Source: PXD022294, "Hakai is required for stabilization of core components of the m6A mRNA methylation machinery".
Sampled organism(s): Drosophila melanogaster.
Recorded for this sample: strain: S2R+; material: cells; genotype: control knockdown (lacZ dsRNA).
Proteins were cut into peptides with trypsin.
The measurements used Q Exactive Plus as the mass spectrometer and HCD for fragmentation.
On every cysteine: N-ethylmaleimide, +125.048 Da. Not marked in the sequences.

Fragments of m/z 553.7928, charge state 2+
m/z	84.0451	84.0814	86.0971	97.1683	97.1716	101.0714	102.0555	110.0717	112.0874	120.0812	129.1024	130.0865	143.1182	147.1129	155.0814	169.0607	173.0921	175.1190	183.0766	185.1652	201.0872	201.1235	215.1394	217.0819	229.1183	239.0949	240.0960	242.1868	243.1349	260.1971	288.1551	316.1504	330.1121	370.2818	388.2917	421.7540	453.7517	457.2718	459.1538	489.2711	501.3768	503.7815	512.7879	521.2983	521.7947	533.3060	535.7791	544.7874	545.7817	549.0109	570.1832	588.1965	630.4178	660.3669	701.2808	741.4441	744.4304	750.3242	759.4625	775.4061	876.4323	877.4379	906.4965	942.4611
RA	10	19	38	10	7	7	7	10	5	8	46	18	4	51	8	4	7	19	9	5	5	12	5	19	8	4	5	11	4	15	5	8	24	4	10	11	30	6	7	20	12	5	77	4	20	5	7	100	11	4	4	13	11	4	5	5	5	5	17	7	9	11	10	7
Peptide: EAM(ox)EELKIK
Estimated probability: 99%
Monoisotopic mass: 1105.5689 Da
Error: +1.9 ppm
Matched intensity: 65%
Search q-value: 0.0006
Precursor neutral mass: 1105.571 Da
Order taken from the database: none
Fragment ions:
- precursor-H2O++, 544.7874
- y1, 147.1129
- y1-H2O, 129.1024
- imm. L/I, 86.0971
- y7++, 453.7517
- b3-H2O, 330.1121
- y8++, 489.2711
- precursor-CH4SO++, 521.7947
- imm. K-NH3, 84.0814
- y1-NH3, 130.0865
- y6, 759.4625
- y2, 260.1971
- b5-H2O, 588.1965
- y4, 501.3768
- y5, 630.4178
- y7-CH4SO++, 421.7540
- y2-H2O, 242.1868
- imm. E-H2O, 84.0451
- y7, 906.4965
- y3, 388.2917
- b2-H2O, 183.0766
- a1, 102.0555
- a2, 173.0921
- b4-H2O, 459.1538
- b8-H2O, 942.4611
- y8-CH4SO++, 457.2718
- internal EL-CO, 215.1394
- y6-H2O, 741.4441
- b6-H2O, 701.2808
- b2, 201.0872
- internal EL, 243.1349
- y3-H2O, 370.2818